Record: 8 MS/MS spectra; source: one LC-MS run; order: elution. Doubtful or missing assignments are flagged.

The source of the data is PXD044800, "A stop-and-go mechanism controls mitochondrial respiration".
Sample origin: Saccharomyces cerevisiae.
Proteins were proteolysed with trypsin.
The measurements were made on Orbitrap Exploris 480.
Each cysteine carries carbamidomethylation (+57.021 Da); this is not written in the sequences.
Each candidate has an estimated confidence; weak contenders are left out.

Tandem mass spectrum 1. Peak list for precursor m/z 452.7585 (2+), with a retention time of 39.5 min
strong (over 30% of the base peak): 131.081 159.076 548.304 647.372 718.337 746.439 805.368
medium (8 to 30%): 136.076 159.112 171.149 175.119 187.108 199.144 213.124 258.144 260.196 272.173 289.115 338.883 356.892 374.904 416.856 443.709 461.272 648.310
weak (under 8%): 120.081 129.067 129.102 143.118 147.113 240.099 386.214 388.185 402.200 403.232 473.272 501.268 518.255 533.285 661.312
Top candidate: SAVVSSNIK
ID confidence: very strong, 99%
Matched intensity: 59%; Bonds covered: 6 of 8; Precursor neutral mass: 903.502 Da
Ion assignments: y1 (147.113) | y2 (260.196) | y4 (461.272) | y5 (548.304) | y6 (647.372) | y7 (746.439) | b2 (159.076) | b3 (258.144) | y1-18 (129.102) | a2 (131.081) | int(VS-28) (159.112) | int(VV-28) (171.149) | int(VS) (187.108) | int(VV) (199.144) | int(SSN) (289.115) | int(VSSN) (388.185) | int(SSNI) (402.200)

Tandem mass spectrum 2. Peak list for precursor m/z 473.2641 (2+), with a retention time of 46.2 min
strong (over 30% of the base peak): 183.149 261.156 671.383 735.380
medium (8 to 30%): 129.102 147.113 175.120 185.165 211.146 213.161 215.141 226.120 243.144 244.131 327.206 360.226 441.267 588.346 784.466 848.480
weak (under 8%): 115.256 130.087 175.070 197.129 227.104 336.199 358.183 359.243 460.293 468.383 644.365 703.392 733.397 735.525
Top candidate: PIM[+15.9949]QTALR
ID confidence: very strong, 99%
Matched intensity: 46%; Bonds covered: 6 of 7; Precursor neutral mass: 944.514 Da
Ion assignments: y1 (175.120) | y3 (359.243) | y4 (460.293) | y5 (588.346) | y6 (735.380) | y7 (848.480) | b2 (211.146) | b3 (358.183) | y6-64 (671.383) | a2 (183.149) | precursor-64^2+ (441.267)

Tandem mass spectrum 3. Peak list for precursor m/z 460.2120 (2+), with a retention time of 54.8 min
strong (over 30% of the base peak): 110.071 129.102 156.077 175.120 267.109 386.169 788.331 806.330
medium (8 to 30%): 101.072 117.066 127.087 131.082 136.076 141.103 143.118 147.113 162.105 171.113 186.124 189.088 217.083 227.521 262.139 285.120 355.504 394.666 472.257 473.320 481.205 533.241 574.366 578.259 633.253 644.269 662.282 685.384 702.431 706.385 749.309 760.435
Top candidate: IGSEFTEH
ID confidence: very strong, 99%
Matched intensity: 57%; Bonds covered: 7 of 7; Precursor neutral mass: 918.409 Da
Ion assignments: y1 (156.077) | y2 (285.120) | y3 (386.169) | y4 (533.241) | y5 (662.282) | y6 (749.309) | y7 (806.330) | b2 (171.113) | y2-18 (267.109) | y5-18 (644.269) | y7-18 (788.331) | y7-18^2+ (394.666) | a2 (143.118) | int(SE-28) (189.088) | int(SE) (217.083) | Imm-H (110.071)

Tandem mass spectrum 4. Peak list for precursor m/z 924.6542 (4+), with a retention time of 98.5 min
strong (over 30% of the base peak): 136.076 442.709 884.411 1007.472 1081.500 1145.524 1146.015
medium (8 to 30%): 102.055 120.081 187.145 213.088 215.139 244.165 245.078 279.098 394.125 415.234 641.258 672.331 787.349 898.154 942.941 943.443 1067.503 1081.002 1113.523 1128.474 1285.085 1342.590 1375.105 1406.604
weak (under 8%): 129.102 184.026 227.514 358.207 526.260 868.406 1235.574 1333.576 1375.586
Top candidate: TLVGVSHTNEEVRN[+0.9840]M[+15.9949]AEEFEYDDEPDEQGNPK
ID confidence: weak, 45%
Runners-up: TLVGVSHTN[+0.9840]EEVRNM[+15.9949]AEEFEYDDEPDEQGNPK (very weak, 35%); something unlisted (very weak, 20%)
Precursor neutral mass: 3694.588 Da
Ion assignments for the leading candidate: y2 (244.165) | y3 (358.207) | y4 (415.234) | y6 (672.331) | y7 (787.349) | y8 (884.411) | y8^2+ (442.709) | y10 (1128.474) | b2 (215.139) | b17^2+ (942.941) | b18^2+ (1007.472) | b19^2+ (1081.002) | b20^2+ (1145.524) | b24^2+ (1406.604) | y1-18 (129.102) | y5-17 (526.260) | b23-17^2+ (1333.576) | a2 (187.145) | int(PD) (213.088) | int(DE) (245.078) | int(YD) (279.098) | int(YDD) (394.125) | Imm-E (102.055) | Imm-F (120.081) | Imm-Y (136.076) | b17^2+ isotope (943.443) | b19^2+ isotope (1081.500) | b20^2+ isotope (1146.015)

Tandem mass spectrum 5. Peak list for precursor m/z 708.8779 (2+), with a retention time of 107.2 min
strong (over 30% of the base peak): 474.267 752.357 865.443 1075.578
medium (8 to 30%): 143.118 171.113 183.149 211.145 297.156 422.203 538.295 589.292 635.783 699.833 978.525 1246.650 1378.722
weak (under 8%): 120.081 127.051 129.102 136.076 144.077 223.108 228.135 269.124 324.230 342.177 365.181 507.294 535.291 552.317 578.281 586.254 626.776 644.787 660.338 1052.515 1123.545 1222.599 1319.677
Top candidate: GLGNPLLYDGVE[+14.0157]R
ID confidence: strong, 85%
Runners-up: something unlisted (very weak, 15%)
Matched intensity: 78%; Bonds covered: 8 of 12; Precursor neutral mass: 1415.741 Da
Ion assignments: y4 (474.267) | y5 (589.292) | y6 (752.357) | y7 (865.443) | y8 (978.525) | y9 (1075.578) | y9^2+ (538.295) | y11 (1246.650) | b2 (171.113) | b3 (228.135) | b4 (342.177) | b6 (552.317) | b5-17 (422.203) | b6-17 (535.291) | a2 (143.118) | int(PL-28) (183.149) | int(PL) (211.145) | int(GNP) (269.124) | int(PLL) (324.230) | Imm-Y (136.076)

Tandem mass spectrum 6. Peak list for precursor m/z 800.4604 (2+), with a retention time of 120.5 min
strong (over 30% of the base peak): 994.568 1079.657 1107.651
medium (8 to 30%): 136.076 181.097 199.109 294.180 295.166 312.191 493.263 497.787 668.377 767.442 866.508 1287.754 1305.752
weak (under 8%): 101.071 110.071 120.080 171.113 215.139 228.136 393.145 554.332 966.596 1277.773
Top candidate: VLSRPDVVQLPTIY
ID confidence: strong, 90%
Matched intensity: 95%; Bonds covered: 6 of 13; Precursor neutral mass: 1598.906 Da
Ion assignments: y2 (295.166) | y4 (493.263) | b6 (668.377) | b7 (767.442) | b8 (866.508) | b9 (994.568) | b9^2+ (497.787) | b10 (1107.651) | b10^2+ (554.332) | b12 (1305.752) | b12-18 (1287.754) | a10 (1079.657) | int(PT-28) (171.113) | int(PT-18) (181.097) | int(PT) (199.109) | int(TI) (215.139) | int(VQ) (228.136) | int(LPT-18) (294.180) | int(LPT) (312.191) | Imm-Q (101.071) | Imm-Y (136.076)

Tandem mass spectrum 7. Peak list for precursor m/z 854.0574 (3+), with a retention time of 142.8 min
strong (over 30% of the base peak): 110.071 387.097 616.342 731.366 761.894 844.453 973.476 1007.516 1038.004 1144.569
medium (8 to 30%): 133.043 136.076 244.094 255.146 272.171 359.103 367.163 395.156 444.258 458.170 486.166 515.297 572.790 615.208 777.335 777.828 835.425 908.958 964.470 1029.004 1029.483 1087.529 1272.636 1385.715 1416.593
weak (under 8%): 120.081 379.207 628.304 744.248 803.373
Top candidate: [-18.0106]-EDCVEEFFHLQHYLDTATAPR
ID confidence: moderate, 75%
Runners-up: something unlisted (very weak, 25%)
Precursor neutral mass: 2559.150 Da
Ion assignments: y2 (272.171) | y4 (444.258) | y5 (515.297) | y6 (616.342) | y7 (731.366) | y8 (844.453) | y9 (1007.516) | y10 (1144.569) | y10^2+ (572.790) | y11 (1272.636) | y12 (1385.715) | y13^2+ (761.894) | y14^2+ (835.425) | y15^2+ (908.958) | y16^2+ (973.476) | y17^2+ (1038.004) | y18^2+ (1087.529) | b3 (387.097) | b4 (486.166) | b5 (615.208) | b6 (744.248) | b11 (1416.593) | b12^2+ (777.335) | y2-17 (255.146) | y11-17^2+ (628.304) | y16-18^2+ (964.470) | y17-18^2+ (1029.004) | y17-17^2+ (1029.483) | a3 (359.103) | a4 (458.170) | int(HLQ) (379.207) | Imm-H (110.071) | Imm-F (120.081) | Imm-C(cam) (133.043) | Imm-Y (136.076)

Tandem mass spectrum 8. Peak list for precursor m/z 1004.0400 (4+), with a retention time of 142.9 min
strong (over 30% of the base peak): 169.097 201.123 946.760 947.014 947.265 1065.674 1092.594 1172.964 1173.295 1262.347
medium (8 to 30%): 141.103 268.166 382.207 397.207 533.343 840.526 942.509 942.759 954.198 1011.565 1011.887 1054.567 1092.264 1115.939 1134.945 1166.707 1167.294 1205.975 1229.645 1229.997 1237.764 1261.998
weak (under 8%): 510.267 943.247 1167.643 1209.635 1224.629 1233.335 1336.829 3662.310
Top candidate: DIPAVNGAIEGDQIVYRDYTDISVAVATPKGLVTPVVR picked at isotope +1
ID confidence: moderate, 65%
Runners-up: DIPAVN[+0.9840]GAIEGDQIVYRDYTDISVAVATPKGLVTPVVR (very weak, 20%)
Precursor neutral mass: 4012.131 Da (M+1 peak)
Ion assignments for the leading candidate: y8 (840.526) | y10 (1065.674) | y10^2+ (533.343) | y11 (1166.707) | y12 (1237.764) | y13 (1336.829) | y26^3+ (954.198) | y28^3+ (1011.565) | y29^3+ (1054.567) | y30^3+ (1092.264) | y31^3+ (1115.939) | y32^3+ (1134.945) | y33^3+ (1172.964) | y34^3+ (1205.975) | y35^3+ (1229.645) | y36^3+ (1261.998) | y36^4+ (946.760) | b4 (397.207) | y21-17^2+ (1092.594) | a2 (201.123) | int(PAV) (268.166) | int(PAVN) (382.207) | int(PAVNGA) (510.267) | y36^4+ isotope (947.014) | y36^4+ 2nd isotope (947.265) | y33^3+ isotope (1173.295)